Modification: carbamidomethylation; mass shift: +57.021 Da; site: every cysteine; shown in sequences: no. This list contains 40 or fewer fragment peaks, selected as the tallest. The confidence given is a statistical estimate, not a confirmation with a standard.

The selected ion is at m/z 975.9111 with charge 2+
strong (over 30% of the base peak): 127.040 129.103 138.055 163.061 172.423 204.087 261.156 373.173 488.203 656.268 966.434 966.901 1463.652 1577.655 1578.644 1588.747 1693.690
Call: KEDDEEEEQGEEEINK with an M+1 precursor (uncertain)
Precursor neutral mass: 1949.808 Da (M+1 peak)
Peaks accounted for:
| m/z | ion |
|---|---|
| 129.103 | y1-H2O |
| 261.156 | y2 |
| 373.173 | b3 |
| 488.203 | b4 |
| 966.901 | precursor-NH3²⁺ |
| 1577.655 | y13 |

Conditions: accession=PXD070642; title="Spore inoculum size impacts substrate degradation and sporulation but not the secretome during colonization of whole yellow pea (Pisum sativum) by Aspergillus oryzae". Species in the dataset: Lathyrus oleraceus and Aspergillus oryzae RIB40. Conditions of this sample: material: aqueous extract of colonized pea; time: 7 days; medium: whole yellow pea (solid-state fermentation). The peptides result from digestion with trypsin. Acquired on Orbitrap Exploris 480.